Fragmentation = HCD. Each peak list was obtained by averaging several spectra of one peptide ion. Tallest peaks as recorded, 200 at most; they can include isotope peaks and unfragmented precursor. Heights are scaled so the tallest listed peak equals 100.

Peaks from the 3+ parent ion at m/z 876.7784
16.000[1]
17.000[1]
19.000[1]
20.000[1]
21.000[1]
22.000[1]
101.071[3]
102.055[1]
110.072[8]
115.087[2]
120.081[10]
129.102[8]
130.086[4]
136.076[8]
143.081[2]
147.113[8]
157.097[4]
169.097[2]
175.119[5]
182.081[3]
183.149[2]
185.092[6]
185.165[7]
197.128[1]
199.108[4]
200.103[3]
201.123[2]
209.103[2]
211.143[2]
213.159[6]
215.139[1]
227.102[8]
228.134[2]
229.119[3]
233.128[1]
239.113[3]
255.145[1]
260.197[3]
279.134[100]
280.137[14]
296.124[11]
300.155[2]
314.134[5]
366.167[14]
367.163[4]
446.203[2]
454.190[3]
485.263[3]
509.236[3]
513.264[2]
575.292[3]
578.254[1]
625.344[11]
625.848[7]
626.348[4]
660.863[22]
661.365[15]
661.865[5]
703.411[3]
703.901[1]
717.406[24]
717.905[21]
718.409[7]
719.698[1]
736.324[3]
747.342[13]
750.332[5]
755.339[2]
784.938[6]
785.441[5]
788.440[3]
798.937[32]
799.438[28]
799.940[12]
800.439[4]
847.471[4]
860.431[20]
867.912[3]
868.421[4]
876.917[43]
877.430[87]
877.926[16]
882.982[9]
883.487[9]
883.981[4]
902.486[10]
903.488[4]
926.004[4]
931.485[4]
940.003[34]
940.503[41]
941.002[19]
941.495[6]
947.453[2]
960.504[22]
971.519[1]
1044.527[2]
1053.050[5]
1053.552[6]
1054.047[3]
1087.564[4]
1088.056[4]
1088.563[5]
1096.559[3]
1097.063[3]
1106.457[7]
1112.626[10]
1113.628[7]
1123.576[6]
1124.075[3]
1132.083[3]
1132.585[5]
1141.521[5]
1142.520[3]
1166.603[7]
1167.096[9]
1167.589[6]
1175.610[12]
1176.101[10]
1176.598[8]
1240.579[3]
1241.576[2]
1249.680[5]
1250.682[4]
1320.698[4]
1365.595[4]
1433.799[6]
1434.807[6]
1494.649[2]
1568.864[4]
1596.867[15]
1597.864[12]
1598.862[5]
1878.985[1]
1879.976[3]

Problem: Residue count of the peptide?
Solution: The peptide has 25 residues.

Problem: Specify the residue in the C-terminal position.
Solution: Tyrosine, written Y.

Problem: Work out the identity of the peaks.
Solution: y1 at 182.081 | y2 at 279.134 | y3 at 366.167 | y7 at 750.332 | b8 at 788.440 | b9 at 902.486 | b11 at 1112.626 | b12 at 1249.680 | b12++ at 625.344 | b13++ at 660.863 | b14 at 1433.799 | b14++ at 717.406 | b15 at 1596.867 | b15++ at 798.937 | b16++ at 847.471 | b17++ at 882.982 | b18 at 1878.985 | b18++ at 940.003 | b20++ at 1053.050 | b21++ at 1096.559 | b22++ at 1132.083 | b23++ at 1175.610 | b18-NH3++ at 931.485 | b21-H2O++ at 1087.564 | b22-NH3++ at 1123.576 | b23-H2O++ at 1166.603 | a15 at 1568.864 | int(SP-CO) at 157.097 | int(PA) at 169.097 | int(PI-CO) at 183.149 | int(SP) at 185.092 | int(PE-CO) at 199.108 | int(HA) at 209.103 | int(PI) at 211.143 | int(PE) at 227.102 | int(LN) at 228.134 | int(PES-H2O) at 296.124 | int(PES) at 314.134 | int(YPAN) at 446.203 | int(PANPE) at 509.236 | E immonium at 102.055 | H immonium at 110.072 | F immonium at 120.081 | y2 13C at 280.137 | b12++ 13C at 625.848 | b12++ 13C2 at 626.348 | b13++ 13C at 661.365 | b13++ 13C2 at 661.865 | b14++ 13C at 717.905 | b14++ 13C2 at 718.409 | b15++ 13C at 799.438 | b15++ 13C2 at 799.940 | b15++ 13C3 at 800.439 | b17++ 13C at 883.487 | b17++ 13C2 at 883.981 | b9 13C at 903.488 | b18++ 13C at 940.503 | b18++ 13C2 at 941.002 | b18++ 13C3 at 941.495 | b20++ 13C at 1053.552 | b20++ 13C2 at 1054.047 | b21-H2O++ 13C at 1088.056 | b21-H2O++ 13C2 at 1088.563 | b21++ 13C at 1097.063 | b11 13C at 1113.628 | b22-NH3++ 13C at 1124.075 | b22++ 13C at 1132.585 | b23-H2O++ 13C at 1167.096 | b23-H2O++ 13C2 at 1167.589 | b23++ 13C at 1176.101 | b23++ 13C2 at 1176.598 | b12 13C at 1250.682 | b14 13C at 1434.807 | b15 13C at 1597.864 | b15 13C2 at 1598.862 | b18 13C at 1879.976

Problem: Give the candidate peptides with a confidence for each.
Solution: RGGSFIGLNPIHALYPANPESASPY (near certain)

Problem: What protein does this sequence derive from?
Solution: 4-alpha-glucanotransferase (malQ, P15977), residues 177 to 201.